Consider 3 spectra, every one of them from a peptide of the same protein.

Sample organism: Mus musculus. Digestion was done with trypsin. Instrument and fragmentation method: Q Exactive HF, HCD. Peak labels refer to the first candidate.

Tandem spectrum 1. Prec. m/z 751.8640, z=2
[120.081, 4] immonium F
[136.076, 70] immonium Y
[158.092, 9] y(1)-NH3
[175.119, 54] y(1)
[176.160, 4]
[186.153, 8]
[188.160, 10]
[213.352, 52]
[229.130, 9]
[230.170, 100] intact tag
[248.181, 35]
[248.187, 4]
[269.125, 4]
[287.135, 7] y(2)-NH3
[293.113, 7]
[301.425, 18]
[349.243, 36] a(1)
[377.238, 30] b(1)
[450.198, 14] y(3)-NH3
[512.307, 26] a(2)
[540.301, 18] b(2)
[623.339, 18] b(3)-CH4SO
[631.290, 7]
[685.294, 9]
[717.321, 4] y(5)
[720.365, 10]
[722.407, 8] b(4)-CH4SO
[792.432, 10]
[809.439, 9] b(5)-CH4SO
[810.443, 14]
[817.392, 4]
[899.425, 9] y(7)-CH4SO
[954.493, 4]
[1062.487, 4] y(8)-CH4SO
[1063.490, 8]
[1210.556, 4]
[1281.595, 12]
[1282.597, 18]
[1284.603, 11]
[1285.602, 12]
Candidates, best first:
1. [TMT6plex]-FYM[Oxidation]VSYYER | near certain

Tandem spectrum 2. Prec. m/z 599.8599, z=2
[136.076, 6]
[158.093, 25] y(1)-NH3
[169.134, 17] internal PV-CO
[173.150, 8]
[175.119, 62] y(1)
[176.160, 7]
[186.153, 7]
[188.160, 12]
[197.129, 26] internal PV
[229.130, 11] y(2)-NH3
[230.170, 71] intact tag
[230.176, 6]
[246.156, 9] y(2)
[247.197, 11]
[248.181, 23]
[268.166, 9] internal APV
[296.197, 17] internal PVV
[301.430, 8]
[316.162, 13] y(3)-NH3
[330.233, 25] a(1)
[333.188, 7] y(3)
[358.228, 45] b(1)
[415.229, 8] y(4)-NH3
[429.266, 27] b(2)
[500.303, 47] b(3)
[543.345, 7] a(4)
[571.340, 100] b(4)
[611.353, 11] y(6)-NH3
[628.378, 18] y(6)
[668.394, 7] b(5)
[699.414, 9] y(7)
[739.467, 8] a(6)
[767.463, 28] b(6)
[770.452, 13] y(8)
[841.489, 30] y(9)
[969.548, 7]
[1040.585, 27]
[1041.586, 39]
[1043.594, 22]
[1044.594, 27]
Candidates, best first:
1. [TMT6plex]-QAAAPVVSAR | near certain

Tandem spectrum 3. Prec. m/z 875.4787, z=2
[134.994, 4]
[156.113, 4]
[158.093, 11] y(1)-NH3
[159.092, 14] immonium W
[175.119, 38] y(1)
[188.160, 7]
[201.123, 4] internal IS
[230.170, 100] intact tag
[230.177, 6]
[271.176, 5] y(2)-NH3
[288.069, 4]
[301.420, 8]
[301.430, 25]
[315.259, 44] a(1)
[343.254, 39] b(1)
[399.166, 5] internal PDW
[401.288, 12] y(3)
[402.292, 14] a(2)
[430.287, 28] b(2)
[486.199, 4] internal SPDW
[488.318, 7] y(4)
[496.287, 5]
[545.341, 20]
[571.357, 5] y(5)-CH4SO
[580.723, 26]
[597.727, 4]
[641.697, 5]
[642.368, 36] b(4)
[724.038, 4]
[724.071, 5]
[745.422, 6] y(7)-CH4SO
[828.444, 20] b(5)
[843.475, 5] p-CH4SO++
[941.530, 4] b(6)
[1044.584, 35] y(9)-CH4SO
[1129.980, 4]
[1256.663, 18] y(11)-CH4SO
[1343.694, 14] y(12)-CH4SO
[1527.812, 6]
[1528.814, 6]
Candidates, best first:
1. [TMT6plex]-ISPDWISSM[Oxidation]SIIR | near certain

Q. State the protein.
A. WD repeat-containing protein 7 (Wdr7, Q920I9).

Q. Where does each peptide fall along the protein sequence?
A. ISPDWISSMSIIR (156-168), QAAAPVVSAR (949-958), FYMVSYYER (1355-1363).

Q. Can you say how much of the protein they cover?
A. Sequence coverage is 2% (32 of 1489 residues).